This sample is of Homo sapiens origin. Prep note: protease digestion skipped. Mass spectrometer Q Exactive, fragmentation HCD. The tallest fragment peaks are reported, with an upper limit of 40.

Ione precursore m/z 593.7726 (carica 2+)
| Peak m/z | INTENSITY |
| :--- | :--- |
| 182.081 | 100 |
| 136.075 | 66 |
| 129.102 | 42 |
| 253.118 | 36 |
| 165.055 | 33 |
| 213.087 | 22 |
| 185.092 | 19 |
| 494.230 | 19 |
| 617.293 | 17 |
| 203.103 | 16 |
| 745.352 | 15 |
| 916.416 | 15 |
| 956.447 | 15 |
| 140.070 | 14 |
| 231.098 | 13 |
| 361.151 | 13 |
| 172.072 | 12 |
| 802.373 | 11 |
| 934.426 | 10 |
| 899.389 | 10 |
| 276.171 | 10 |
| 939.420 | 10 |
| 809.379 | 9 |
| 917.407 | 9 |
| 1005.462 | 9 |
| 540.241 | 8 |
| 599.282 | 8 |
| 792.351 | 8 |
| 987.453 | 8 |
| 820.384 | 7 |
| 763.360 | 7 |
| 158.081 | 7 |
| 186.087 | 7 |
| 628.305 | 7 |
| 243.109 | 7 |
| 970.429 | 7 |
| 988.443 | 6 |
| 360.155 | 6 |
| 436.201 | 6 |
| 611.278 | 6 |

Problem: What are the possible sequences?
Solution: ETFKEQGNAY
Confidence: 99%

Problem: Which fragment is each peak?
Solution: 182.081 -> y1 | 253.118 -> y2 | 809.379 -> y7 | 956.447 -> y8 | 231.098 -> b2 | 763.360 -> b6 | 820.384 -> b7 | 934.426 -> b8 | 1005.462 -> b9 | 792.351 -> y7-NH3 | 939.420 -> y8-NH3 | 213.087 -> b2-H2O | 360.155 -> b3-H2O | 617.293 -> b5-H2O | 745.352 -> b6-H2O | 802.373 -> b7-H2O | 916.416 -> b8-H2O | 917.407 -> b8-NH3 | 987.453 -> b9-H2O | 988.443 -> b9-NH3 | 494.230 -> b9-H2O²⁺ | 203.103 -> a2 | 172.072 -> int GN | 186.087 -> int QG | 243.109 -> int GNA | 276.171 -> int FK | 136.075 -> immonium Y

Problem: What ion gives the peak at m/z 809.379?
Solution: m/z 809.379 is identified as y7, representing the last 7 residues (KEQGNAY), charge 1+.

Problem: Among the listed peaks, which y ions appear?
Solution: y1, y2, y7 and y8.

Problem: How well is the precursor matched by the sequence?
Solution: +0.4 ppm, based on a calculated m/z of 593.7724.

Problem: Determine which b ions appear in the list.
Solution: b2, b6, b7, b8 and b9.